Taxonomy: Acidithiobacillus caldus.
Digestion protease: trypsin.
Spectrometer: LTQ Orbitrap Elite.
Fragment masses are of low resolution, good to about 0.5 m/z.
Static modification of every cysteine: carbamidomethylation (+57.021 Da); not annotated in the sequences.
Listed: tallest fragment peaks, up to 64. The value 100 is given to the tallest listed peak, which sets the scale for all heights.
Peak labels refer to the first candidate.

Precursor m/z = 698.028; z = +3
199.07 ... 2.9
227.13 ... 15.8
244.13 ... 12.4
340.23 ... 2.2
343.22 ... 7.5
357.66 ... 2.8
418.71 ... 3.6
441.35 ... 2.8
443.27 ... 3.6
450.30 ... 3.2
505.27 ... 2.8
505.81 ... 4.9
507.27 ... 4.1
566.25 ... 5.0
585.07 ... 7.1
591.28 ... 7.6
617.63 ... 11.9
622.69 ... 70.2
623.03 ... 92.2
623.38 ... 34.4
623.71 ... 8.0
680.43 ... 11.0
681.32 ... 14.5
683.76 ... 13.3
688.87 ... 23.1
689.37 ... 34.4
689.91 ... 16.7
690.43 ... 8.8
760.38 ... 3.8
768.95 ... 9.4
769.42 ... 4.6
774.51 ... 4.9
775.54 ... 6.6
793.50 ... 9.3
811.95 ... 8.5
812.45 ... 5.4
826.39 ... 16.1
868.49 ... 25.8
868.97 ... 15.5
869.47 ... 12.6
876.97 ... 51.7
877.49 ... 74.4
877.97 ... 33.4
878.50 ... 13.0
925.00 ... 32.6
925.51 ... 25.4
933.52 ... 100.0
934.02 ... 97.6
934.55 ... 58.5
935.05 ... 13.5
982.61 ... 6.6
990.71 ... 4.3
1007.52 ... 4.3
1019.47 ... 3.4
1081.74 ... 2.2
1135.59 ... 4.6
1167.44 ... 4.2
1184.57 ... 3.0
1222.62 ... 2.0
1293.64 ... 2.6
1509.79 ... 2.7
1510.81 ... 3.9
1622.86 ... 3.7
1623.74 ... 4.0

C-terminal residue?
Lysine (K).

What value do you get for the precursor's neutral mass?
The calculation (m/z − 1.00728) × 3 returns 2091.062 Da.

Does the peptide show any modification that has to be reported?
No modification to report.

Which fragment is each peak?
* 933.52 = y15^2
* 623.03 = y15^3
* 876.97 = y14^2
* 925.00 = b15^2
* 868.49 = b14^2
* 826.39 = y13^2
* 227.13 = b2
* 244.13 = y2
* 768.95 = y12^2
* 811.95 = b13^2
* 585.07 = y14^3
* 1623.74 = b13 13C
* 1622.86 = b13
* 450.30 = y7^2
* 199.07 = a2
* 505.27 = y8-H2O^2
* 441.35 = b4

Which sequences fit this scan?
LIITDEHNEQHEYLIPK
Posterior probability: 0.99

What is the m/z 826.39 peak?
The ion at m/z 826.39 is y13^2, corresponding to the last 13 residues (DEHNEQHEYLIPK), charge 2+.